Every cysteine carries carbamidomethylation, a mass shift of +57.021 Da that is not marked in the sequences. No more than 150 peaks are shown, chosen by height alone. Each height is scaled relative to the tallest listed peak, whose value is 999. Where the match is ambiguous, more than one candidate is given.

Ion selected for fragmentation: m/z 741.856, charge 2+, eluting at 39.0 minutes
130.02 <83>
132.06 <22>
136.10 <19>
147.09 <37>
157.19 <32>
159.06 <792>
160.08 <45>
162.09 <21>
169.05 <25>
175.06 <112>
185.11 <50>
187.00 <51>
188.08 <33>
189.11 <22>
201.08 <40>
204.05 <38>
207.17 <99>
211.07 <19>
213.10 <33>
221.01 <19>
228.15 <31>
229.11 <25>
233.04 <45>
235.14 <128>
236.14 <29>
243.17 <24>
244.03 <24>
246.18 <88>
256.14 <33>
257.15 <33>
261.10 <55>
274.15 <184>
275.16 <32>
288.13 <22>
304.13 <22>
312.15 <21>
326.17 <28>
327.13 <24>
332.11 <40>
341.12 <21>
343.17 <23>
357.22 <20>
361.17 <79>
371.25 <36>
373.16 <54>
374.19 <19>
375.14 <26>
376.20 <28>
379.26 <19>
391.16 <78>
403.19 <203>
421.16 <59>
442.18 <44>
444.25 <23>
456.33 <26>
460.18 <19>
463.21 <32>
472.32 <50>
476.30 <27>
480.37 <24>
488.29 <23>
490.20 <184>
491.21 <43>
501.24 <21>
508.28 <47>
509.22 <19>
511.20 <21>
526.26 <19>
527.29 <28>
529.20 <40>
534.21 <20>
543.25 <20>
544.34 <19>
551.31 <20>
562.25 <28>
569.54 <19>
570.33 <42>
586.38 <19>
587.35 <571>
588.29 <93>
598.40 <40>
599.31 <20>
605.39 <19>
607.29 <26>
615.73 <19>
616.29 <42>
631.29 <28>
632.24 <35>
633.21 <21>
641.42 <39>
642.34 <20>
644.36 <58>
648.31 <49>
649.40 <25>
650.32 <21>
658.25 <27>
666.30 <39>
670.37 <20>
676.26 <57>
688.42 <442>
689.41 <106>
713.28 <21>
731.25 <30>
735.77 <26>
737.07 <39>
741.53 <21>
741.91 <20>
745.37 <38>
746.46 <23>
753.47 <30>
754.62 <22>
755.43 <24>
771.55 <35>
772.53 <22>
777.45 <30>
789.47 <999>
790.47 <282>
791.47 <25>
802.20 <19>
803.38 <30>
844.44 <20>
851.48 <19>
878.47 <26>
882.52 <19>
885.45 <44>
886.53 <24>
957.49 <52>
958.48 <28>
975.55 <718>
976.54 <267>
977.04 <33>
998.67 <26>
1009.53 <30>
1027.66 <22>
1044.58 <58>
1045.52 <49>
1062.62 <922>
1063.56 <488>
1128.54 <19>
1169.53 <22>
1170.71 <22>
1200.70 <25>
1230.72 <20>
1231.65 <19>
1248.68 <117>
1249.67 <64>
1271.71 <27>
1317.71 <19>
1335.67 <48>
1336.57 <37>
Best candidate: FSWSWTTPVSER
Probability correct: 0.99
Other candidates: none
Mods: none
Elemental formula: C69H95N17O20
Monoisotopic mass: 1481.6939 Da
Explained intensity: 67%
Cleavages seen: 10 of 11
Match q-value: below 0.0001
Source protein: LTD domain-containing protein (Nmar_0616, A9A383)
Residues: 670-681
Taxon: Nitrosopumilus maritimus
Order not fixed by the main ion series: P8-V9
Annotated peaks: 175.06 [y1], 304.13 [y2], 391.16 [y3], 587.35 [y5], 688.42 [y6], 789.47 [y7], 975.55 [y8], 1062.62 [y9], 1248.68 [y10], 1335.67 [y11], 235.14 [b2], 421.16 [b3], 508.28 [b4], 373.16 [y3-18], 472.32 [y4-18], 570.33 [y5-17], 670.37 [y6-18], 957.49 [y8-18], 1044.58 [y9-18], 403.19 [b3-18], 676.26 [b5-18], 777.45 [b6-18], 878.47 [b7-18], 207.17 [a2], 666.30 [a5], 490.20 [b4-18 or y4], 159.06 [imm(W)], 509.22 [b4 isotope], 588.29 [y5 isotope], 689.41 [y6 isotope], 790.47 [y7 isotope], 976.54 [y8 isotope], 1063.56 [y9 isotope], 1249.67 [y10 isotope], 1336.57 [y11 isotope]

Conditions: organism=Nitrosopumilus maritimus SCM1. Sample conditions: strain: SCM1; material: whole cells; medium: trace metal clean medium with 1 mM ammonia. Proteins were proteolysed with trypsin. Instrument for these spectra: Orbitrap Fusion. Low-resolution MS/MS; allow 0.5 m/z on fragment masses.